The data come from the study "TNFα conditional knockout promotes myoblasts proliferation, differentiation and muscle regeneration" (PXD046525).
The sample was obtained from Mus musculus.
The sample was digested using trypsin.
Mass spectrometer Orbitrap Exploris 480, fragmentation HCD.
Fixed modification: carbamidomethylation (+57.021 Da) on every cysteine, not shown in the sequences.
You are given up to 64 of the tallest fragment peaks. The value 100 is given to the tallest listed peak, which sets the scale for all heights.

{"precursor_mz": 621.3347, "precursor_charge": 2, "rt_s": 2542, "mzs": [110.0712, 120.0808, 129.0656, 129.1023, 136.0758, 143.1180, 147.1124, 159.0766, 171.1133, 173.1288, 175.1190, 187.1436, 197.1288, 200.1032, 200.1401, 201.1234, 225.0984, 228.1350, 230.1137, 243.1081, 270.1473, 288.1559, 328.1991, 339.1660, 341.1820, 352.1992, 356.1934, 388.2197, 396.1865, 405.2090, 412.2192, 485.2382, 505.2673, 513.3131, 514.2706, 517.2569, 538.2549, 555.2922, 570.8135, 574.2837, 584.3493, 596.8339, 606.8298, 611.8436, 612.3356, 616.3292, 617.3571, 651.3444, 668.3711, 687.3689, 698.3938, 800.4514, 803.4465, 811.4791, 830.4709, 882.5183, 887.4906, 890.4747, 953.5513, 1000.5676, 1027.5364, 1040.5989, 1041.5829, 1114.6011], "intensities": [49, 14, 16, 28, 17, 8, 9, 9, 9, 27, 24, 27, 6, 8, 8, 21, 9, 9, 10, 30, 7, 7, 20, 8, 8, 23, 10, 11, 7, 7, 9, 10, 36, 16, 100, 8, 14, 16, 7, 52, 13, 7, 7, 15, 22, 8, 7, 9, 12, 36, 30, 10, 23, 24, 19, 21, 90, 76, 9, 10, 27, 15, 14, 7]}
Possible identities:
- TLHSCLELLR 90%
Modifications: only the fixed ones; Molecular formula: C53H92N16O16S; Theoretical neutral mass: 1240.6598 Da; Precursor mass error: -4.0 ppm; Explained intensity: 34%; Backbone bonds with an ion: 5 of 9; Source protein: Double-strand break repair protein MRE11 (Mre11, Q61216); Observed mass: 1240.655 Da
Annotation:
| m/z | ion |
|---|---|
| 110.0712 | immonium H |
| 175.1190 | y1 |
| 187.1436 | a2 |
| 197.1288 | b2-H2O |
| 352.1992 | b3 |
| 505.2673 | y8-H2O++ |
| 514.2706 | y8++ |
| 570.8135 | y9++ |
| 612.3356 | precursor-H2O++ |
| 803.4465 | y6 |
| 890.4747 | y7 |
| 1027.5364 | y8 |